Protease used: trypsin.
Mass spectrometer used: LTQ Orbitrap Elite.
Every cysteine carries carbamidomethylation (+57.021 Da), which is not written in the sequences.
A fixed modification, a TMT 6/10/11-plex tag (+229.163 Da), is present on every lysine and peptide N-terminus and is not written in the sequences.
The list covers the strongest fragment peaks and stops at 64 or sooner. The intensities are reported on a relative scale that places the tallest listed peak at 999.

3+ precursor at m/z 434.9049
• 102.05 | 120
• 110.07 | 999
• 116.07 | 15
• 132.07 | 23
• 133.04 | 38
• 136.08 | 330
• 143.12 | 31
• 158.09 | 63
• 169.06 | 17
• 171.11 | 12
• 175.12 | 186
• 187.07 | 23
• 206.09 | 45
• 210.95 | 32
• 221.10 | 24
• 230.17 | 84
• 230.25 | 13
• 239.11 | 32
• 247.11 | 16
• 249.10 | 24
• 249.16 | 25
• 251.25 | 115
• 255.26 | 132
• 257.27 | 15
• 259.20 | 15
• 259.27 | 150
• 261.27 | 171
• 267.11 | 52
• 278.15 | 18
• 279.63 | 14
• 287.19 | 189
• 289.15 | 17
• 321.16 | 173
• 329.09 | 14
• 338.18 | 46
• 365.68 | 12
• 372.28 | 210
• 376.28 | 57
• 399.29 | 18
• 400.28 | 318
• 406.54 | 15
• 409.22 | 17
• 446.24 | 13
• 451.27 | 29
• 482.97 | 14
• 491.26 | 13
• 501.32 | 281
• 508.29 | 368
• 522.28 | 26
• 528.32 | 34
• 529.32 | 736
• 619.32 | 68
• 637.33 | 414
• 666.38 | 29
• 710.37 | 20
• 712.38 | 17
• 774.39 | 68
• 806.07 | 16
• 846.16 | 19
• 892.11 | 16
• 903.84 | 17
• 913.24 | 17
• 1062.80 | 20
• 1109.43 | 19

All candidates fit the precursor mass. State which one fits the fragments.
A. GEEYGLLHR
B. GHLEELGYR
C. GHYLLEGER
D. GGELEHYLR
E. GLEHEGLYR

E, i.e. GLEHEGLYR.

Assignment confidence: 99%
Ion assignments:
ion	m/z
imm E	102.05
imm H	110.07
imm Y	136.08
internal-GL-CO	143.12
y1-NH3	158.09
internal-EG-H2O	169.06
internal-GL	171.11
y1	175.12
internal-EG	187.07
whole tag	230.17
internal-EH-CO	239.11
internal-EH-H2O	249.10
a1	259.20
internal-EH	267.11
b1	287.19
y2-NH3	321.16
y2	338.18
a2	372.28
b2	400.28
y3	451.27
y4-NH3	491.26
a3	501.32
y4	508.29
b3	529.32
y5-H2O	619.32
y5	637.33
b4	666.38
y6	774.39